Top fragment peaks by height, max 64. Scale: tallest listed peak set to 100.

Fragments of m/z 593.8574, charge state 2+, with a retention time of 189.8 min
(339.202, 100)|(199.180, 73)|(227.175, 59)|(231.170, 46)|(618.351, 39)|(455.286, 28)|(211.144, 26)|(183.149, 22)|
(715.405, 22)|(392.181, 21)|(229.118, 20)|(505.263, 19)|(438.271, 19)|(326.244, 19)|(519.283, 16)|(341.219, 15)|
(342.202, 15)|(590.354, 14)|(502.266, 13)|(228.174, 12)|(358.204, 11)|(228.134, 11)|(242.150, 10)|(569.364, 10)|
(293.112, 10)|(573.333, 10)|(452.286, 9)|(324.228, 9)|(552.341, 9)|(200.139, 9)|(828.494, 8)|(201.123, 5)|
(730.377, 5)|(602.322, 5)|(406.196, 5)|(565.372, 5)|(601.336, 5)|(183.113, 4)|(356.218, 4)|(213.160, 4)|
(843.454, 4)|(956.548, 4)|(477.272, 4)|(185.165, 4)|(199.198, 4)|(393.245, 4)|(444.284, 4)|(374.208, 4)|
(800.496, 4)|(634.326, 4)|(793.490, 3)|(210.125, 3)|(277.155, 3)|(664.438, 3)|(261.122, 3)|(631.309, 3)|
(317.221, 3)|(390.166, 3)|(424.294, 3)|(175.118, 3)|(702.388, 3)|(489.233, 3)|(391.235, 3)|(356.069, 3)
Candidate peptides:
1. LIVEYPLQVL	almost certain, 99%
Mods: none
Molecular formula: C58H95N11O15
Share of listed intensity explained: 81%
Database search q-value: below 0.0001
Protein match: Tyrosine porin OpdT (opdT, Q9I0X7)
Residues the ladder does not order: V9-L10
Annotation:
(339.202, 100) PLQ internal|(199.180, 73) a2|(227.175, 59) b2|(231.170, 46) y2|(618.351, 39) b5|(455.286, 28) b4|(211.144, 26) PL internal|(183.149, 22) PL-CO internal|
(715.405, 22) b6|(392.181, 21) VEY internal|(229.118, 20) VE internal|(505.263, 19) IVEY internal|(438.271, 19) PLQV internal|(326.244, 19) b3|(519.283, 16) none|(341.219, 15) y3-H2O|
(342.202, 15) y3-NH3|(590.354, 14) a5|(502.266, 13) YPLQ internal|(228.174, 12) none|(358.204, 11) none|(228.134, 11) QV internal|(242.150, 10) LQ internal|(569.364, 10) y5|
(293.112, 10) EY internal|(573.333, 10) none|(452.286, 9) none|(324.228, 9) none|(552.341, 9) y5-NH3|(200.139, 9) QV-CO internal|(828.494, 8) b7|(201.123, 5) VE-CO internal|
(730.377, 5) none|(602.322, 5) none|(406.196, 5) none|(565.372, 5) none|(601.336, 5) none|(183.113, 4) none|(356.218, 4) none|(213.160, 4) y2-H2O|
(843.454, 4) y7-H2O|(956.548, 4) b8|(477.272, 4) none|(185.165, 4) none|(199.198, 4) none|(393.245, 4) none|(444.284, 4) none|(374.208, 4) YPL internal|
(800.496, 4) a7|(634.326, 4) none|(793.490, 3) none|(210.125, 3) none|(277.155, 3) none|(664.438, 3) none|(261.122, 3) YP internal|(631.309, 3) none|
(317.221, 3) none|(390.166, 3) EYP internal|(424.294, 3) none|(175.118, 3) none|(702.388, 3) none|(489.233, 3) VEYP internal|(391.235, 3) none|(356.069, 3) none

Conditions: The material is from Pseudomonas aeruginosa PAO1. Conditions of this sample: material: cells; medium: M9 minimal medium; time: 16 h (mid-log phase). The proteins had been digested by trypsin. Acquisition instrument: Q Exactive.